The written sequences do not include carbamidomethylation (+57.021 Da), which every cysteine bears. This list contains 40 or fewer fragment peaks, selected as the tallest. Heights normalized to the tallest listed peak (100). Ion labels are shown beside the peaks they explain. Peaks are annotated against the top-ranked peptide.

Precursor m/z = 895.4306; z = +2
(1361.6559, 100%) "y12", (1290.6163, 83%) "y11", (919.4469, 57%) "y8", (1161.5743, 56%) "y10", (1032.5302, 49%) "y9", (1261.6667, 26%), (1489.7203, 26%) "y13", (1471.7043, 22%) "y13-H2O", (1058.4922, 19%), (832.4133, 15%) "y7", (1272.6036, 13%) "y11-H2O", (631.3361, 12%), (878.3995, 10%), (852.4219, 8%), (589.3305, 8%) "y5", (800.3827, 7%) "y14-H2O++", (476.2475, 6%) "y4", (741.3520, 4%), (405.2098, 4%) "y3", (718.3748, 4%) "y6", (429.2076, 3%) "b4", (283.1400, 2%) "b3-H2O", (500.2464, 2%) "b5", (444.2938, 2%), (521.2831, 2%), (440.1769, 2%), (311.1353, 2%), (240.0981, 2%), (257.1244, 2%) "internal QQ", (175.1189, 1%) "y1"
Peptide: ATQQAEQ(deam)LSNELATER - firm
Elemental formula: C72H120N22O31
Precursor error: -1.3 ppm
Share of listed intensity explained: 84%
Bond coverage: 12 of 15
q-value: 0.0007
Protein match: Myosin-11 (MYH11, P35749)
Measured neutral mass: 1788.847 Da
Residues the ladder does not order: A1-Q3, T14-E15

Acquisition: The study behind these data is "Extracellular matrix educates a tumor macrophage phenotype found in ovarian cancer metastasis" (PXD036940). The sample material stems from Homo sapiens. Sample conditions: clinical group: ovarian cancer metastasis; extract: ECM enrichment, urea solubilization, trypsin digest. The sample was digested using trypsin. Acquisition instrument: Q Exactive.